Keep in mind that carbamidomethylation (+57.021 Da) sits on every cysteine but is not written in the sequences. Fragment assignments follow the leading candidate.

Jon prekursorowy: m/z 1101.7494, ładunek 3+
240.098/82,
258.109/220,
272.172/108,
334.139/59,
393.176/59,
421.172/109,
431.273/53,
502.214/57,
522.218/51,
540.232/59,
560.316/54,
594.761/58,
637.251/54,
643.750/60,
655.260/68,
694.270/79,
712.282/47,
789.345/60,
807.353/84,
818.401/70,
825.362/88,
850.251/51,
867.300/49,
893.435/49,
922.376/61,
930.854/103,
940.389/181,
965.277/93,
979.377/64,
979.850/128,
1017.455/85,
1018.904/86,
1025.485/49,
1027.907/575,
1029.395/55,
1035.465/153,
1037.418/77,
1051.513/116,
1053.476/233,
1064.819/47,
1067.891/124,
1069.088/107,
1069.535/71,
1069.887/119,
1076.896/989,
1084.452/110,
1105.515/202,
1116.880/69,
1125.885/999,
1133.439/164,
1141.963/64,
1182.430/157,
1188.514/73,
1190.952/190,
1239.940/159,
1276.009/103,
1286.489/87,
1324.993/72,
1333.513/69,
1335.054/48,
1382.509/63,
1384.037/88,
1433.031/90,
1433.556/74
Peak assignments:
258.109  b3-H2O
421.172  b4-H2O
431.273  y3
522.218  b5-H2O
540.232  b5
560.316  y4
594.761  y10-H3PO4++
637.251  b6-H2O
643.750  y10++
655.260  b6
694.270  b7-H2O
712.282  b7
807.353  b8-H2O
818.401  y6
825.362  b8
922.376  b9-H2O
940.389  b9
979.850  y16-H3PO4++
1025.485  a10
1035.465  b10-H2O
1053.476  b10
1069.088  prec-H3PO4+++
1076.896  y18-H3PO4++
1116.880  y18-H2O++
1125.885  y18++
1133.439  y19-H3PO4++
1182.430  y19++
1188.514  y10-H3PO4
1190.952  y20-H3PO4++
1239.940  y20++
1276.009  y22-H3PO4++
1286.489  y10
1324.993  y22++
1333.513  y23-H3PO4++
1382.509  y23++
1384.037  y24-H3PO4++
1433.031  y24++
Peptide call: STSYTDGIDLPPS[Phospho]DEEDDGES[Phospho]DEEERQK, 0.90
Chemical formula: C126H193N33O67P2; Calculated monoisotopic mass: 3302.2185 Da; Precursor mass error: +2.4 ppm; Explained intensity: 67%; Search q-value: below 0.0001; Residues whose order the peaks leave open: S1-Y4, P11-D18, G19-D22, R26-K28

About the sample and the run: Biological source: Arabidopsis thaliana. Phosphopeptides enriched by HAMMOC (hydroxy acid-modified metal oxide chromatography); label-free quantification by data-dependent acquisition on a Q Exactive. Conditions of this sample: strain: Col-0; genotype: wild type; material: root; treatment: abscisic acid (ABA); dose: 50 µM; time: 0 min; extract: phosphopeptide enrichment (HAMMOC). The digest was prepared with trypsin. The instrument in this experiment was Q Exactive; ions were fragmented by HCD.